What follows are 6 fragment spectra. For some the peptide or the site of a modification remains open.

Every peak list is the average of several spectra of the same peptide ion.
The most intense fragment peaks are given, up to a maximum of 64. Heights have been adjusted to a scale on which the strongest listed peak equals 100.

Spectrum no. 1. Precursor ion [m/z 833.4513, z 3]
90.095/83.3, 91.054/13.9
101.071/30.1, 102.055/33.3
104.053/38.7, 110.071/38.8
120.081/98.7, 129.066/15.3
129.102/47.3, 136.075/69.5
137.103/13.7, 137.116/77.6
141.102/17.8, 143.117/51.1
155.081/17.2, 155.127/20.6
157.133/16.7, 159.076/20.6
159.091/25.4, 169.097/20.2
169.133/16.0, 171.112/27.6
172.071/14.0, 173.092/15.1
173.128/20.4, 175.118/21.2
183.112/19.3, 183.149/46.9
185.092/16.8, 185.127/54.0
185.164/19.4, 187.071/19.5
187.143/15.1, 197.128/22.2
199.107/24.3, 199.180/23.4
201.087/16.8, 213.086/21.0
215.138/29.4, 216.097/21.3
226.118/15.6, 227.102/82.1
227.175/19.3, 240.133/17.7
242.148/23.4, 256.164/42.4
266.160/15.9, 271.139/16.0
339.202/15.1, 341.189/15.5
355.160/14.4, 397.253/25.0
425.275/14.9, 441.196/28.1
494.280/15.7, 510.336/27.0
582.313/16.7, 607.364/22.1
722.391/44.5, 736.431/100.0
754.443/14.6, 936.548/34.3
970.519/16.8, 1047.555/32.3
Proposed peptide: SK[+8.0142]GNVIDPLDMVDGISLPELLEK[+8.0142] 90%
Theoretical neutral mass: 2497.3320 Da | Cleavages seen: 9 of 22 | Protein: Valine--tRNA ligase (valS, P07118) | Position in protein: 558-580 | Protein's organism: Escherichia coli
Peak assignments:
90.095/83.3 ?, 91.054/13.9 ?
101.071/30.1 ?, 102.055/33.3 imm(E)
104.053/38.7 imm(M), 110.071/38.8 ?
120.081/98.7 ?, 129.066/15.3 ?
129.102/47.3 ?, 136.075/69.5 ?
137.103/13.7 ?, 137.116/77.6 y1-H2O
141.102/17.8 ?, 143.117/51.1 ?
155.081/17.2 ?, 155.127/20.6 y1
157.133/16.7 ?, 159.076/20.6 ?
159.091/25.4 ?, 169.097/20.2 ?
169.133/16.0 ?, 171.112/27.6 ?
172.071/14.0 ?, 173.092/15.1 ?
173.128/20.4 ?, 175.118/21.2 ?
183.112/19.3 ?, 183.149/46.9 ?
185.092/16.8 ?, 185.127/54.0 ?
185.164/19.4 ?, 187.071/19.5 ?
187.143/15.1 ?, 197.128/22.2 ?
199.107/24.3 ?, 199.180/23.4 ?
201.087/16.8 ?, 213.086/21.0 ?
215.138/29.4 ?, 216.097/21.3 ?
226.118/15.6 ?, 227.102/82.1 ?
227.175/19.3 ?, 240.133/17.7 ?
242.148/23.4 ?, 256.164/42.4 ?
266.160/15.9 y2-H2O, 271.139/16.0 int(GNV)
339.202/15.1 ?, 341.189/15.5 ?
355.160/14.4 ?, 397.253/25.0 y3
425.275/14.9 ?, 441.196/28.1 int(DPLD)
494.280/15.7 b5, 510.336/27.0 y4
582.313/16.7 int(PELLE), 607.364/22.1 b6
722.391/44.5 b7, 736.431/100.0 y6
754.443/14.6 ?, 936.548/34.3 y8
970.519/16.8 ?, 1047.555/32.3 b10

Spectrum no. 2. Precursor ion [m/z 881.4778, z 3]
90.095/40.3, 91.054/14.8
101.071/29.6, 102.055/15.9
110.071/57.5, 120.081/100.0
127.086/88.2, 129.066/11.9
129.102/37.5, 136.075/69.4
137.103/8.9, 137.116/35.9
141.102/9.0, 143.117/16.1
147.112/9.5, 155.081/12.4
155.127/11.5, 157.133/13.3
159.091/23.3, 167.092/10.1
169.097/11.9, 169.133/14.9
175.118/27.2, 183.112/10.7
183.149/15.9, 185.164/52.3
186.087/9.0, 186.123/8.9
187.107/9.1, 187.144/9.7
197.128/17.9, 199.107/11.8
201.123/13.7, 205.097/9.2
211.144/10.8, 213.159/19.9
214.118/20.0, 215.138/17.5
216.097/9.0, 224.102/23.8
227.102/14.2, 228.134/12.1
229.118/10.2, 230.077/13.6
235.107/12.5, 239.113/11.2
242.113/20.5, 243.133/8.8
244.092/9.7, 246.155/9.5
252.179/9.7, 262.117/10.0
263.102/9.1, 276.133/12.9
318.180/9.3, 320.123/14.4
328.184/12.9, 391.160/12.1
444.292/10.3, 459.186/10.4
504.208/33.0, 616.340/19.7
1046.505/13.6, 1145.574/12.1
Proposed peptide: IVDFGAF[+0.9840]VAIGGGKEGLVHISQIADK 60% or something else 40%
Peak assignments:
90.095/40.3 ?, 91.054/14.8 ?
101.071/29.6 imm(Q), 102.055/15.9 imm(E)
110.071/57.5 imm(H), 120.081/100.0 imm(F)
127.086/88.2 ?, 129.066/11.9 ?
129.102/37.5 y1-H2O, 136.075/69.4 ?
137.103/8.9 ?, 137.116/35.9 ?
141.102/9.0 ?, 143.117/16.1 ?
147.112/9.5 y1, 155.081/12.4 ?
155.127/11.5 ?, 157.133/13.3 ?
159.091/23.3 ?, 167.092/10.1 y3 2+
169.097/11.9 ?, 169.133/14.9 ?
175.118/27.2 ?, 183.112/10.7 ?
183.149/15.9 ?, 185.164/52.3 a2
186.087/9.0 ?, 186.123/8.9 ?
187.107/9.1 ?, 187.144/9.7 ?
197.128/17.9 ?, 199.107/11.8 ?
201.123/13.7 ?, 205.097/9.2 ?
211.144/10.8 ?, 213.159/19.9 b2
214.118/20.0 ?, 215.138/17.5 ?
216.097/9.0 ?, 224.102/23.8 ?
227.102/14.2 ?, 228.134/12.1 int(IGG)
229.118/10.2 ?, 230.077/13.6 ?
235.107/12.5 ?, 239.113/11.2 ?
242.113/20.5 ?, 243.133/8.8 ?
244.092/9.7 ?, 246.155/9.5 ?
252.179/9.7 ?, 262.117/10.0 ?
263.102/9.1 ?, 276.133/12.9 int(FGA)
318.180/9.3 ?, 320.123/14.4 int(DFG)
328.184/12.9 b3, 391.160/12.1 int(DFGA)
444.292/10.3 ?, 459.186/10.4 ?
504.208/33.0 ?, 616.340/19.7 ?
1046.505/13.6 ?, 1145.574/12.1 ?

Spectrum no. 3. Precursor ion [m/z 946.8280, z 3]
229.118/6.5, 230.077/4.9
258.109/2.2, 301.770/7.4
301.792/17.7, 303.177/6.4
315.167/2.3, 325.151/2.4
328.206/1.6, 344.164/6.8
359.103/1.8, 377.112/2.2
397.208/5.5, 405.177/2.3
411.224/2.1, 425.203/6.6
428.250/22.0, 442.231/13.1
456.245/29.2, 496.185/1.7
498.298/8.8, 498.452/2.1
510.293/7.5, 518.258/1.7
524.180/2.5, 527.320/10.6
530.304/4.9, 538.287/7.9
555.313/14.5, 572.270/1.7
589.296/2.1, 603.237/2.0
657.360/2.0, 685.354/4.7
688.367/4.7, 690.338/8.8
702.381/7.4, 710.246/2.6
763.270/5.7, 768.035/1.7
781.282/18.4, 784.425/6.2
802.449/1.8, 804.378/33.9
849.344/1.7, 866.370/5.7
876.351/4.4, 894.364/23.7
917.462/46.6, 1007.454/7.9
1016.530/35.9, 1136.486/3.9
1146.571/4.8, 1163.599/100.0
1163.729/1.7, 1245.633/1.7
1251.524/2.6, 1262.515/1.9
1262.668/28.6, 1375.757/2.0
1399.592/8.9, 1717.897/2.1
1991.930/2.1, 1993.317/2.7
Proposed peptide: GAIT[+79.9663]IATREKLDNLVFVINC[+57.0215]NLQR 60% or GAITIAT[+79.9663]REKLDNLVFVINC[+57.0215]NLQR 30%
These differ only in where the modification sits.
Protein: Pyruvate dehydrogenase E1 component (aceE, P0AFG8) | Position in protein: 241-264 | Protein's organism: Escherichia coli
Peak assignments (top candidate):
229.118/6.5 int(LD), 230.077/4.9 int(DN)
258.109/2.2 ?, 301.770/7.4 ?
301.792/17.7 ?, 303.177/6.4 y2
315.167/2.3 ?, 325.151/2.4 ?
328.206/1.6 ?, 344.164/6.8 ?
359.103/1.8 ?, 377.112/2.2 ?
397.208/5.5 ?, 405.177/2.3 ?
411.224/2.1 ?, 425.203/6.6 ?
428.250/22.0 ?, 442.231/13.1 int(DNLV)
456.245/29.2 int(LDNL), 496.185/1.7 ?
498.298/8.8 ?, 498.452/2.1 ?
510.293/7.5 ?, 518.258/1.7 ?
524.180/2.5 ?, 527.320/10.6 ?
530.304/4.9 y4, 538.287/7.9 ?
555.313/14.5 ?, 572.270/1.7 ?
589.296/2.1 ?, 603.237/2.0 ?
657.360/2.0 ?, 685.354/4.7 ?
688.367/4.7 ?, 690.338/8.8 y5
702.381/7.4 ?, 710.246/2.6 ?
763.270/5.7 ?, 768.035/1.7 ?
781.282/18.4 ?, 784.425/6.2 ?
802.449/1.8 ?, 804.378/33.9 y6
849.344/1.7 ?, 866.370/5.7 ?
876.351/4.4 ?, 894.364/23.7 ?
917.462/46.6 y7, 1007.454/7.9 ?
1016.530/35.9 y8, 1136.486/3.9 ?
1146.571/4.8 y9-NH3, 1163.599/100.0 y9
1163.729/1.7 ?, 1245.633/1.7 y10-NH3
1251.524/2.6 ?, 1262.515/1.9 ?
1262.668/28.6 y10, 1375.757/2.0 y11
1399.592/8.9 ?, 1717.897/2.1 y14
1991.930/2.1 ?, 1993.317/2.7 ?

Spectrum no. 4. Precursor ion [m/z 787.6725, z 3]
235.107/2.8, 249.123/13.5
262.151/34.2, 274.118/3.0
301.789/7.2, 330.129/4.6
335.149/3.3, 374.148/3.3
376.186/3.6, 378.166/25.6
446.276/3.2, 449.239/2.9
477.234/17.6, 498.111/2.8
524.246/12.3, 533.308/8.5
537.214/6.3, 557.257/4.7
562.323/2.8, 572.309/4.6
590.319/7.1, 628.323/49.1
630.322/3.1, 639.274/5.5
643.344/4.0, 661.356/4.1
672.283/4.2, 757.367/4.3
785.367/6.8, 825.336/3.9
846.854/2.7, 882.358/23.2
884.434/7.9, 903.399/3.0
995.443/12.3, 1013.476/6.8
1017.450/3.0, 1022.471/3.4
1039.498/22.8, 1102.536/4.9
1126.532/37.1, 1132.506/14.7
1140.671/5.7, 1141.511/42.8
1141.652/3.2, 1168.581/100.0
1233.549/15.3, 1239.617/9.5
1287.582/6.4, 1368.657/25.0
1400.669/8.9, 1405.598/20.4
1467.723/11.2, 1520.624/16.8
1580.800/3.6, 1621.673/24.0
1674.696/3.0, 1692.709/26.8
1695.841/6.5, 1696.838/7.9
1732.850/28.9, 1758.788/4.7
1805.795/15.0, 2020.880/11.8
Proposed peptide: TFEVLATNGDTH[+79.9663]LGGEDFDSR 99%
Theoretical neutral mass: 2359.9958 Da | Cleavages seen: 11 of 20 | Protein: Chaperone protein DnaK (dnaK, P0A6Y8) | Position in protein: 215-235 | Protein's organism: Escherichia coli
Peak assignments:
235.107/2.8 ?, 249.123/13.5 b2
262.151/34.2 y2, 274.118/3.0 ?
301.789/7.2 ?, 330.129/4.6 ?
335.149/3.3 ?, 374.148/3.3 ?
376.186/3.6 int(FEV), 378.166/25.6 b3
446.276/3.2 ?, 449.239/2.9 a4
477.234/17.6 b4, 498.111/2.8 ?
524.246/12.3 y4, 533.308/8.5 ?
537.214/6.3 ?, 557.257/4.7 ?
562.323/2.8 a5, 572.309/4.6 b5-H2O
590.319/7.1 b5, 628.323/49.1 ?
630.322/3.1 ?, 639.274/5.5 y5
643.344/4.0 b6-H2O, 661.356/4.1 b6
672.283/4.2 ?, 757.367/4.3 ?
785.367/6.8 ?, 825.336/3.9 y7
846.854/2.7 ?, 882.358/23.2 y8
884.434/7.9 ?, 903.399/3.0 ?
995.443/12.3 y9, 1013.476/6.8 ?
1017.450/3.0 ?, 1022.471/3.4 ?
1039.498/22.8 ?, 1102.536/4.9 ?
1126.532/37.1 ?, 1132.506/14.7 b11-NH3
1140.671/5.7 ?, 1141.511/42.8 ?
1141.652/3.2 ?, 1168.581/100.0 ?
1233.549/15.3 ?, 1239.617/9.5 ?
1287.582/6.4 ?, 1368.657/25.0 ?
1400.669/8.9 ?, 1405.598/20.4 ?
1467.723/11.2 ?, 1520.624/16.8 ?
1580.800/3.6 ?, 1621.673/24.0 ?
1674.696/3.0 ?, 1692.709/26.8 ?
1695.841/6.5 ?, 1696.838/7.9 ?
1732.850/28.9 ?, 1758.788/4.7 ?
1805.795/15.0 ?, 2020.880/11.8 ?

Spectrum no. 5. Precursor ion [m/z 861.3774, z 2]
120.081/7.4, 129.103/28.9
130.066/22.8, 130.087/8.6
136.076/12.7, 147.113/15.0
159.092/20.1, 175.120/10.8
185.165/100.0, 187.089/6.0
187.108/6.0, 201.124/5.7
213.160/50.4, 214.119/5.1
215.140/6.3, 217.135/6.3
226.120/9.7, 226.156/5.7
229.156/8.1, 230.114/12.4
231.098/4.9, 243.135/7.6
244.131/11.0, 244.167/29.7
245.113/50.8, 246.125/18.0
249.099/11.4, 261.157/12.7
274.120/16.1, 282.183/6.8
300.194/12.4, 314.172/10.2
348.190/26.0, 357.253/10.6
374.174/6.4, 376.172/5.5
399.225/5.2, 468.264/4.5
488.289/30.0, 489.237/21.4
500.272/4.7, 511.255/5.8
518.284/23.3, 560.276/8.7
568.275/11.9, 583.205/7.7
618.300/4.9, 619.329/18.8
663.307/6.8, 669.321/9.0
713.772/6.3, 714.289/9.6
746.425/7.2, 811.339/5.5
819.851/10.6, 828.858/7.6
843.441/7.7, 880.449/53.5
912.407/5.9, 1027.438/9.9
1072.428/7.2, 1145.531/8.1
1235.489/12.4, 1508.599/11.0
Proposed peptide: LVSWYD[+45.9877]NETGYSNK 99%
Theoretical neutral mass: 1720.7403 Da | Cleavages seen: 9 of 13 | Protein: Glyceraldehyde-3-phosphate dehydrogenase A (gapA, P0A9B2) | Position in protein: 308-321 | Protein's organism: Escherichia coli
Peak assignments:
120.081/7.4 ?, 129.103/28.9 y1-H2O
130.066/22.8 ?, 130.087/8.6 y1-NH3
136.076/12.7 imm(Y), 147.113/15.0 y1
159.092/20.1 imm(W), 175.120/10.8 ?
185.165/100.0 a2, 187.089/6.0 ?
187.108/6.0 ?, 201.124/5.7 ?
213.160/50.4 b2, 214.119/5.1 ?
215.140/6.3 ?, 217.135/6.3 ?
226.120/9.7 ?, 226.156/5.7 ?
229.156/8.1 ?, 230.114/12.4 ?
231.098/4.9 ?, 243.135/7.6 ?
244.131/11.0 y2-NH3, 244.167/29.7 ?
245.113/50.8 ?, 246.125/18.0 ?
249.099/11.4 ?, 261.157/12.7 y2
274.120/16.1 ?, 282.183/6.8 b3-H2O
300.194/12.4 b3, 314.172/10.2 ?
348.190/26.0 y3, 357.253/10.6 ?
374.174/6.4 ?, 376.172/5.5 ?
399.225/5.2 ?, 468.264/4.5 b4-H2O
488.289/30.0 ?, 489.237/21.4 ?
500.272/4.7 ?, 511.255/5.8 y4
518.284/23.3 ?, 560.276/8.7 ?
568.275/11.9 y5, 583.205/7.7 ?
618.300/4.9 ?, 619.329/18.8 ?
663.307/6.8 ?, 669.321/9.0 y6
713.772/6.3 ?, 714.289/9.6 ?
746.425/7.2 ?, 811.339/5.5 ?
819.851/10.6 ?, 828.858/7.6 ?
843.441/7.7 ?, 880.449/53.5 ?
912.407/5.9 y8, 1027.438/9.9 ?
1072.428/7.2 ?, 1145.531/8.1 ?
1235.489/12.4 ?, 1508.599/11.0 ?

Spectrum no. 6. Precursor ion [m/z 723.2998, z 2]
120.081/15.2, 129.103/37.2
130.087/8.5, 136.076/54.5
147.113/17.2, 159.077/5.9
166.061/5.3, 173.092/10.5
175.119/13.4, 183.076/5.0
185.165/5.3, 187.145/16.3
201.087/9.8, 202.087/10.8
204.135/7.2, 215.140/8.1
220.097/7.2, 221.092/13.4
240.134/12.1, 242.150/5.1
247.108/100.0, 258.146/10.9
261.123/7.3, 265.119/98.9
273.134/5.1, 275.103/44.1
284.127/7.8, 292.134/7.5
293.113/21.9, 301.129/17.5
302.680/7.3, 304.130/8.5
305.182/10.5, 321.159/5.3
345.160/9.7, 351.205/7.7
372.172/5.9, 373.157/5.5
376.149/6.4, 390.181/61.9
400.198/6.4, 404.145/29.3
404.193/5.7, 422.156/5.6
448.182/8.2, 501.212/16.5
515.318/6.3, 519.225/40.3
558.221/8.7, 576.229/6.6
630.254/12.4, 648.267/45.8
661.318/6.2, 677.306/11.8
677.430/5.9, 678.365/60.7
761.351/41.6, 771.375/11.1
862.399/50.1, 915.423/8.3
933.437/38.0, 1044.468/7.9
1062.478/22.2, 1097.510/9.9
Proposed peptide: EYEATLEEC[+57.0215]CAK 90%
Theoretical neutral mass: 1444.5850 Da | Cleavages seen: 4 of 11
Peak assignments:
120.081/15.2 ?, 129.103/37.2 y1-H2O
130.087/8.5 y1-NH3, 136.076/54.5 imm(Y)
147.113/17.2 y1, 159.077/5.9 ?
166.061/5.3 ?, 173.092/10.5 ?
175.119/13.4 ?, 183.076/5.0 ?
185.165/5.3 ?, 187.145/16.3 ?
201.087/9.8 ?, 202.087/10.8 ?
204.135/7.2 ?, 215.140/8.1 ?
220.097/7.2 ?, 221.092/13.4 ?
240.134/12.1 ?, 242.150/5.1 ?
247.108/100.0 ?, 258.146/10.9 ?
261.123/7.3 ?, 265.119/98.9 a2
273.134/5.1 ?, 275.103/44.1 b2-H2O
284.127/7.8 ?, 292.134/7.5 ?
293.113/21.9 b2, 301.129/17.5 ?
302.680/7.3 ?, 304.130/8.5 y3-NH3
305.182/10.5 ?, 321.159/5.3 y3
345.160/9.7 ?, 351.205/7.7 ?
372.172/5.9 int(LEE), 373.157/5.5 ?
376.149/6.4 ?, 390.181/61.9 ?
400.198/6.4 ?, 404.145/29.3 b3-H2O
404.193/5.7 ?, 422.156/5.6 b3
448.182/8.2 ?, 501.212/16.5 ?
515.318/6.3 ?, 519.225/40.3 ?
558.221/8.7 ?, 576.229/6.6 b5-H2O
630.254/12.4 ?, 648.267/45.8 ?
661.318/6.2 ?, 677.306/11.8 ?
677.430/5.9 ?, 678.365/60.7 ?
761.351/41.6 ?, 771.375/11.1 ?
862.399/50.1 ?, 915.423/8.3 ?
933.437/38.0 ?, 1044.468/7.9 ?
1062.478/22.2 ?, 1097.510/9.9 ?

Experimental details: Sample source (organism): Escherichia coli. How were the ions fragmented? By HCD.